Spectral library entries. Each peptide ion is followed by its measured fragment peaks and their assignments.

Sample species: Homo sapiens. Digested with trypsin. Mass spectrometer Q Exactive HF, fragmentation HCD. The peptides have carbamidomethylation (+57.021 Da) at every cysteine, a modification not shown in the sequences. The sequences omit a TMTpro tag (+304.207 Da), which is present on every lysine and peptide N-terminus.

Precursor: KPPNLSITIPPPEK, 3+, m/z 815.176
110.072 49
195.113 73 internal-PP
230.171 70
233.181 43
305.215 94 cleaved tag
319.194 44
339.212 168 y3^2+
369.262 63 b1^2+
387.738 588 y4^2+
388.287 86
422.240 42 internal-PPNL
436.265 311 y5^2+
451.321 224 y1
466.230 50
509.273 54 internal-PPNLS
523.337 109 b4^2+
565.882 53
579.879 170 b5^2+
580.366 88 y2
609.397 63
614.389 113 b6-H2O^2+
622.358 43 internal-PPNLSI
623.396 356 b6^2+
665.940 83
670.933 115 b7-H2O^2+
677.417 637 y3
679.938 250 b7^2+
705.394 134
708.452 157
709.523 64 a1
720.956 47
721.456 669 b8-H2O^2+
723.404 80
730.462 441 b8^2+
736.517 53
737.518 574 b1
774.470 728 y4
777.998 72 b9-H2O^2+
870.521 44
871.523 999 y5
How sure: 0.99

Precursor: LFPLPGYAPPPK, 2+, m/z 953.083
136.076 25 imm(Y)
155.082 25 internal-PG
195.113 22 internal-PP
230.171 83
233.181 56
290.150 27
303.273 22
305.215 109 cleaved tag
318.145 53 internal-PGY
319.194 36
371.743 28
388.290 32
389.183 62 internal-PGYA
390.304 123 a1
418.299 468 b1
451.320 146 y1
486.234 24 internal-PGYAP
537.373 80 a2
548.374 257 y2
565.367 525 b2
587.362 23
588.362 37
599.319 26 internal-PLPGYA
645.427 392 y3
662.422 59 b3
675.440 29
741.477 40
742.480 999 y4
747.512 98 a4
775.505 309 b4
813.516 84 y5
929.580 35 b6
1064.650 33 a7
1092.644 69 b7
1130.655 112 y8
1163.681 112 b8
1340.795 31 y10
1744.016 25
1745.029 39
1751.039 50
How sure: 0.99